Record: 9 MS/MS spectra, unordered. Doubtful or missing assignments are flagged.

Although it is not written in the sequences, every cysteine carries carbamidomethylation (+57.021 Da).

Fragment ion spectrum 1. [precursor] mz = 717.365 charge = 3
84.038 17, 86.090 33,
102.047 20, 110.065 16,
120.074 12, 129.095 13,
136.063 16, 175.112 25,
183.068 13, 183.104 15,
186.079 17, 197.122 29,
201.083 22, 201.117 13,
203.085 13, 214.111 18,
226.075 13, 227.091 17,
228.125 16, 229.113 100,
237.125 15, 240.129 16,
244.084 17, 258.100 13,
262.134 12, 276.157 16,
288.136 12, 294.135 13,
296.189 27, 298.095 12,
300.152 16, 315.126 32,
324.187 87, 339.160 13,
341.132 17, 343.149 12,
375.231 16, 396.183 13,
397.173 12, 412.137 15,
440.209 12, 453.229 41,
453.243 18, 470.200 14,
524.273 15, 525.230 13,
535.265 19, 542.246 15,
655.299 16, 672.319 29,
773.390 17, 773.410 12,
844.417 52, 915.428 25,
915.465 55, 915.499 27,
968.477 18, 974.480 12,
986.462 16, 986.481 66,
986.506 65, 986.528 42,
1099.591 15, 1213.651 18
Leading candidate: (pyro)-QIVEAVGGAENIAAATHCVTR
Estimated probability: 90%
Mods: cyclisation to pyroglutamate on the N-terminus | Bonds covered: 9 of 20 | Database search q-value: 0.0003 | Stretches of unproven order: Q1-V3, V6-I12, A15-T16, V19-R21
Labelled peaks: [(300.152, "VEA internal"), (315.126, "AEN internal"), (324.187, "b(3)"), (375.231, "y(3)"), (453.229, "b(4)"), (524.273, "b(5)"), (535.265, "y(4)"), (655.299, "y(5)-NH3"), (672.319, "y(5)"), (844.417, "y(7)"), (915.465, "y(8)"), (968.477, "y(9)-H2O"), (986.481, "y(9)")]

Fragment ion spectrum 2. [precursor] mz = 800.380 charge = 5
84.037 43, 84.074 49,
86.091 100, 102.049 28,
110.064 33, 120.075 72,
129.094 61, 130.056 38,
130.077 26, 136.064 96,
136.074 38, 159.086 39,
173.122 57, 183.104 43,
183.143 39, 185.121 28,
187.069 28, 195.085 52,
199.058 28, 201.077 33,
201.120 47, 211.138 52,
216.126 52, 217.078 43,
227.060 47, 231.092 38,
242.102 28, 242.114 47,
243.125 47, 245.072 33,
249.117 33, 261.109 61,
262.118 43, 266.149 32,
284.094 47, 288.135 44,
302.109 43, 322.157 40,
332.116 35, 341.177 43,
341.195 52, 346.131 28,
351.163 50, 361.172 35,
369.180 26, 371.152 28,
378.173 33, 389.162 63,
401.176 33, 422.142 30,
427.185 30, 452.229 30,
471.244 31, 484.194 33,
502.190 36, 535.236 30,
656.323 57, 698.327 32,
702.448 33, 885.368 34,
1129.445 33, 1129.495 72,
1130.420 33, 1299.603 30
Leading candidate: TSAEMVDWYEELVSKYPIISIEDGLDENDWEGHK
Estimated probability: 60%
Labelled peaks: [(136.074, "immonium Y"), (242.114, "b(3)-H2O"), (341.195, "y(3)"), (361.172, "a(4)"), (371.152, "b(4)-H2O"), (389.162, "b(4)"), (452.229, "y(4)-H2O"), (502.190, "b(5)-H2O"), (656.323, "y(5)"), (885.368, "y(7)"), (1129.445, "y(9)"), (1299.603, "y(33)³⁺")]

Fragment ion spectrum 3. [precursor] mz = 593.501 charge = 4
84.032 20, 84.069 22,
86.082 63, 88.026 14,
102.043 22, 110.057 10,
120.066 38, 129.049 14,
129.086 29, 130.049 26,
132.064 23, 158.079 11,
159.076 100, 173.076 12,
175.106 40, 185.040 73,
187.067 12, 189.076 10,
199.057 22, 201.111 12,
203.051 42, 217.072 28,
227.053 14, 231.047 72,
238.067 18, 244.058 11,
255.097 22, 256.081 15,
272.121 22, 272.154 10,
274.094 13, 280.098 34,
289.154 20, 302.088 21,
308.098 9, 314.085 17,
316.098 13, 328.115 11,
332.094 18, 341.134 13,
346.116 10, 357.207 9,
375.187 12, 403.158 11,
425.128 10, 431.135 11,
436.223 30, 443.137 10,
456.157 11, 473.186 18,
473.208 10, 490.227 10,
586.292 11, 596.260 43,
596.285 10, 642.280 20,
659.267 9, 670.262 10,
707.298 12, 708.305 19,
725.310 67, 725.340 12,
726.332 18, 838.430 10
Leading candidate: DDAEDTDIKDNDWIECFNR
Estimated probability: 60%
Labelled peaks: [(431.135, "b(4)"), (436.223, "y(3)"), (596.260, "y(4)"), (707.298, "y(5)-H2O"), (725.310, "y(5)")]

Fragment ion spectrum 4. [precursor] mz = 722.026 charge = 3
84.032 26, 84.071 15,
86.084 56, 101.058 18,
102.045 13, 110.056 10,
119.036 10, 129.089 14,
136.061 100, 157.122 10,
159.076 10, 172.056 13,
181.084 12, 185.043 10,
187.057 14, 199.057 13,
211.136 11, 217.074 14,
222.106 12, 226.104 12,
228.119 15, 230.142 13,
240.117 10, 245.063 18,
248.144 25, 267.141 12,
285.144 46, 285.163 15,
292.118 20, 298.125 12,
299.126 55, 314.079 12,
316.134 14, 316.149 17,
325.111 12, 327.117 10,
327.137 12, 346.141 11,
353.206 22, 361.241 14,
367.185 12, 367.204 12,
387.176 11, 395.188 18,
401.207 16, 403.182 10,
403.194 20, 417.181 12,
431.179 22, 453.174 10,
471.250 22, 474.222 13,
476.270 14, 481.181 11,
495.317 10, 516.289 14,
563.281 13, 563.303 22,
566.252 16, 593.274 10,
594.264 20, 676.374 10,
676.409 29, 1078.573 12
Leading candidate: INGIYYYQADESALSDITK
Estimated probability: 60%
Labelled peaks: [(267.141, "b(3)-H2O"), (361.241, "y(3)"), (476.270, "y(4)"), (563.303, "y(5)")]

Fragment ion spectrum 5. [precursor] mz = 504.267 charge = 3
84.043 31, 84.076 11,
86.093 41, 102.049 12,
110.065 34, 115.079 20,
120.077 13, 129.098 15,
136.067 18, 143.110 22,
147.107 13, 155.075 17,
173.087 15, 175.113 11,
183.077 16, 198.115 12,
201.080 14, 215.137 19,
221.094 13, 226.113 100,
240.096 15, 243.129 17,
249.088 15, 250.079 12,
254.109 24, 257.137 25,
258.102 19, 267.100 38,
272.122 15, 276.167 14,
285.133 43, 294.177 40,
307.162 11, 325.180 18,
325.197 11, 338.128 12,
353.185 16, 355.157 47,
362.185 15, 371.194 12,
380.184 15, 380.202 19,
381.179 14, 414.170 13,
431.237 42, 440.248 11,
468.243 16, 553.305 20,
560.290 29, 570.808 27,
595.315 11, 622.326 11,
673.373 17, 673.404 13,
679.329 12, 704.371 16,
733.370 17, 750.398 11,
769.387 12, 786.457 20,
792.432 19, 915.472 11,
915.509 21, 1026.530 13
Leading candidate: EAAVPQEIIEHFK
Estimated probability: 99%
Mods: none | Bonds covered: 9 of 12 | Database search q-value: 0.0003 | Stretches of unproven order: E1-A3, F12-K13
Labelled peaks: [(183.077, "b(2)-H2O"), (254.109, "b(3)-H2O"), (272.122, "b(3)"), (294.177, "y(2)"), (353.185, "b(4)-H2O"), (371.194, "b(4)"), (431.237, "y(3)"), (468.243, "b(5)"), (560.290, "y(4)"), (570.808, "y(9)²⁺"), (673.373, "y(5)"), (786.457, "y(6)"), (915.509, "y(7)"), (1026.530, "y(8)-NH3")]

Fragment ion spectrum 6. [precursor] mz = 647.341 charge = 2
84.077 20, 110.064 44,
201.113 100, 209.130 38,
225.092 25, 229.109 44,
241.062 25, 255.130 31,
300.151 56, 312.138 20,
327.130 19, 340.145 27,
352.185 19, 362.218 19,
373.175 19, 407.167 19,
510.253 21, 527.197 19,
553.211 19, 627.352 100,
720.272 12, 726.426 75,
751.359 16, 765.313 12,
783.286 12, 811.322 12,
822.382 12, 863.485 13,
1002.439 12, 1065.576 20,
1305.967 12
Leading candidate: DIAMHVAAVNPR
Estimated probability: 90%
Mods: none | Bonds covered: 5 of 11 | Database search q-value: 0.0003 | Stretches of unproven order: D1-I2, A7-R12
Labelled peaks: [(300.151, "b(3)"), (340.145, "AMH internal"), (627.352, "y(6)"), (726.426, "y(7)"), (863.485, "y(8)"), (1065.576, "y(10)")]

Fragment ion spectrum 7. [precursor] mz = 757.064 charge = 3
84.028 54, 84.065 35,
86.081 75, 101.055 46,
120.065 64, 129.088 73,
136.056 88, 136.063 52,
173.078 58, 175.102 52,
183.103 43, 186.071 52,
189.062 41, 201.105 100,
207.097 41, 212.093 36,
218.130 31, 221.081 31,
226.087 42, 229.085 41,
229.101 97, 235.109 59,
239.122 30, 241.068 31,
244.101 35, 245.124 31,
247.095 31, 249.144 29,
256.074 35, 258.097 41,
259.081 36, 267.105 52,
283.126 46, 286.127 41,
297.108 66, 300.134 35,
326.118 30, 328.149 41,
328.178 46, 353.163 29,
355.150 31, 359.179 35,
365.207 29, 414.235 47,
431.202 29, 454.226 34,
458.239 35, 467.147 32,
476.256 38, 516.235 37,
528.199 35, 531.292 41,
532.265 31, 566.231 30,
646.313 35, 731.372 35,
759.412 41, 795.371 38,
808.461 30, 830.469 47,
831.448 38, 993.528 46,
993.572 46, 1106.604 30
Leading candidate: KAAELGVYMAEQGIGLVYGGSR
Estimated probability: 60%
Also possible: TAYAGATTGQQLLYALDEQVR (15%)
Another sequence also explains some of the peaks.
Labelled peaks for the leading candidate: [(245.124, "y(2)-NH3"), (646.313, "b(12)²⁺"), (731.372, "b(14)²⁺"), (1106.604, "y(11)")]

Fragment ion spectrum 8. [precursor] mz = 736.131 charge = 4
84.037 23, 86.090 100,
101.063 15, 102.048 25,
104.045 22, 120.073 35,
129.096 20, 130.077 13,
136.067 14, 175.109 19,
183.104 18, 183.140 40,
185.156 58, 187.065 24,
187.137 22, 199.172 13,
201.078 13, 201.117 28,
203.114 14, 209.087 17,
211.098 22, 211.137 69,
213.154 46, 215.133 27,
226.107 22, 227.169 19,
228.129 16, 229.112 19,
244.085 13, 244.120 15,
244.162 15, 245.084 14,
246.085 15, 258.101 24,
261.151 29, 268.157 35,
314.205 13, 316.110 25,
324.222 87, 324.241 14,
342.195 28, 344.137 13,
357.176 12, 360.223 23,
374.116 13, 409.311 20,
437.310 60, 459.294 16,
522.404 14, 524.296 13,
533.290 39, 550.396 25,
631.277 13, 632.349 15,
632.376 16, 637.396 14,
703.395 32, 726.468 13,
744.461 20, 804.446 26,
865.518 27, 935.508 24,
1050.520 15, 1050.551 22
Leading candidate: LVEVQQTSAMLTTFNEVDMTAVMNLR
Estimated probability: 60%
Labelled peaks: [(314.205, "a(3)"), (533.290, "y(4)"), (632.349, "y(5)"), (703.395, "y(6)"), (804.446, "y(7)"), (1050.520, "y(9)")]

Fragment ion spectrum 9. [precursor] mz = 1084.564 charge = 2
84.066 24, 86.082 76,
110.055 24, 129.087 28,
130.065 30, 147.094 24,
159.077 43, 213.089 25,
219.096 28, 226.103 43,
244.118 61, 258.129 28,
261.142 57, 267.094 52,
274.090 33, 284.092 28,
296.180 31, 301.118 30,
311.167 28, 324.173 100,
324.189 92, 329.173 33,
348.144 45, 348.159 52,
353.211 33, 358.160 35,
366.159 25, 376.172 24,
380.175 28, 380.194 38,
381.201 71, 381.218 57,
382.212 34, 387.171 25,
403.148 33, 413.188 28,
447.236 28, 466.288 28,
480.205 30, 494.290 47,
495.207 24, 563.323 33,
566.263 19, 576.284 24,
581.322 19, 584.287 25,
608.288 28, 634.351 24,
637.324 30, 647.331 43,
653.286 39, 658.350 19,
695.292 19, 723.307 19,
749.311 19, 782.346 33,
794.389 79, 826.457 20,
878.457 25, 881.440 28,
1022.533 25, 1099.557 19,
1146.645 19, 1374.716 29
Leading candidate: (pyro)-QVLGLSADELHEVFAEWNK
Estimated probability: 90%
Mods: cyclisation to pyroglutamate on the N-terminus | Bonds covered: 7 of 18 | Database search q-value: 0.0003 | Stretches of unproven order: Q1-L3, A7-V13, F14-A15, W17-K19
Labelled peaks: [(324.189, "b(3)"), (381.218, "b(4)"), (447.236, "y(3)"), (494.290, "b(5)"), (563.323, "b(6)-H2O"), (576.284, "y(4)"), (581.322, "b(6)"), (634.351, "b(7)-H2O"), (794.389, "y(6)"), (1374.716, "b(13)")]

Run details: Biological source: Bacillus subtilis. Proteolysis was carried out with trypsin. MS used: TripleTOF 5600.